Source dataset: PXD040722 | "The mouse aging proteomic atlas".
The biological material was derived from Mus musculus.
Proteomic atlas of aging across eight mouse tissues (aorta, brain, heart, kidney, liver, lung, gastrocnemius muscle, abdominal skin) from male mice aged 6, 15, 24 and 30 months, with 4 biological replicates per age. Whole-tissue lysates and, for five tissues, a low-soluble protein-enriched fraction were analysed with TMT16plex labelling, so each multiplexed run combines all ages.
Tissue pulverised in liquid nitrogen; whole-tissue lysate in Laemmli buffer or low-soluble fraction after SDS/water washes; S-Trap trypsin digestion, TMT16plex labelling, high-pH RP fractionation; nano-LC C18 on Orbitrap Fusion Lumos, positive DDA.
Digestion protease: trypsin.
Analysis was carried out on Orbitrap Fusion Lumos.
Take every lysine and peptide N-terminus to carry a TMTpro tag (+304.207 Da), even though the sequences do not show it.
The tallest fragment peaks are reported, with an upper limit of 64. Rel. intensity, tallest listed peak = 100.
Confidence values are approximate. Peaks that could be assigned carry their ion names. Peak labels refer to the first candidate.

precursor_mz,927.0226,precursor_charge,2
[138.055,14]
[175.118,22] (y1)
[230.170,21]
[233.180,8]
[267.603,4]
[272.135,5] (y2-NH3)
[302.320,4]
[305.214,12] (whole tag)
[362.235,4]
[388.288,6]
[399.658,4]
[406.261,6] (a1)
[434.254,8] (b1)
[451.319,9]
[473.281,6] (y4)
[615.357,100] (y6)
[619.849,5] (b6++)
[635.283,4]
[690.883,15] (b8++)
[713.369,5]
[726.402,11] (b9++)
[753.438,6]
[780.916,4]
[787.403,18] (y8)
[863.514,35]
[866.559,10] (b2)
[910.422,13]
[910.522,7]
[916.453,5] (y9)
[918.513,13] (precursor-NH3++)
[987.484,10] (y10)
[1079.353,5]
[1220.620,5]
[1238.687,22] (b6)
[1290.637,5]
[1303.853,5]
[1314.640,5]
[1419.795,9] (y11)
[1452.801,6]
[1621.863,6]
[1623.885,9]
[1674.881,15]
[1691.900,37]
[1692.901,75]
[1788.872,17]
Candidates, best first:
#1 EKAEGDAAALNR [very strong, 99%]
Modified residues: only the fixed ones
Formula: C66[13C]14H135N19[15N]4O26
Calculated mass: 1852.0300 Da
Mass error: +0.4 ppm
Explained intensity: 45%
Bond coverage: 8 of 11
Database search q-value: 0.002
Source protein: Tropomyosin alpha-4 chain (Tpm4, Q6IRU2)
Protein positions: 43-54